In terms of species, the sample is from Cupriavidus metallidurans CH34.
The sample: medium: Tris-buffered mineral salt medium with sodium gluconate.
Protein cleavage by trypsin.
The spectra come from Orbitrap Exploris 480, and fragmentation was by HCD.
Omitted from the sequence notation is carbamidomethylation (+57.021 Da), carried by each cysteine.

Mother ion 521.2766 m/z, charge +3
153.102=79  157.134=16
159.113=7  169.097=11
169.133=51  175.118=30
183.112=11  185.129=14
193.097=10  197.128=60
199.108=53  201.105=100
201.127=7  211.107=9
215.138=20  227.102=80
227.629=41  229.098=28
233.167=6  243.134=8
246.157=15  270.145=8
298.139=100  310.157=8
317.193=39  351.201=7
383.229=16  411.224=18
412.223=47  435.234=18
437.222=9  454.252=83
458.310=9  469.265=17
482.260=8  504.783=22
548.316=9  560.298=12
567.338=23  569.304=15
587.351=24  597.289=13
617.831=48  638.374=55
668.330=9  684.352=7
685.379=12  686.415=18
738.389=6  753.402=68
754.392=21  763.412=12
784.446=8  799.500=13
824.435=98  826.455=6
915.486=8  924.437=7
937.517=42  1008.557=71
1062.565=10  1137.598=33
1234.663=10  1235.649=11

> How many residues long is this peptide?
Peptide length = 15 residues.

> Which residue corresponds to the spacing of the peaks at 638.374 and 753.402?
Gap: 115.028 | Match: aspartate (D) | Residue mass: 115.027

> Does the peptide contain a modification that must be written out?
No, none to report.

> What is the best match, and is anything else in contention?
VPMPEALADAIHAAR, probability 0.99

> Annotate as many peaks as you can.
157.134 internal-AL-CO
169.133 a2
175.118 y1
185.129 internal-AL
197.128 b2
199.108 internal-PE-CO
201.105 internal-PM-CO
227.102 internal-PE
227.629 y4++
229.098 internal-PM
246.157 y2
298.139 internal-PEA
310.157 b3-H2O
317.193 y3
411.224 internal-PEAL
412.223 y12+++
437.222 y4-NH3
454.252 y4
469.265 y9++
482.260 internal-PEALA
504.783 y10++
560.298 y11-H2O++
567.338 y5
569.304 y11++
597.289 internal-PEALAD
617.831 y12++
638.374 y6
738.389 b7
753.402 y7
824.435 y8
924.437 b9
937.517 y9
1008.557 y10
1137.598 y11
1234.663 y12
Probable co-eluting peptide: ELLVEVLAR (2+, m/z 521.32): b2 243.134, y4 458.310, y5 587.351, y6 686.415, y7 799.500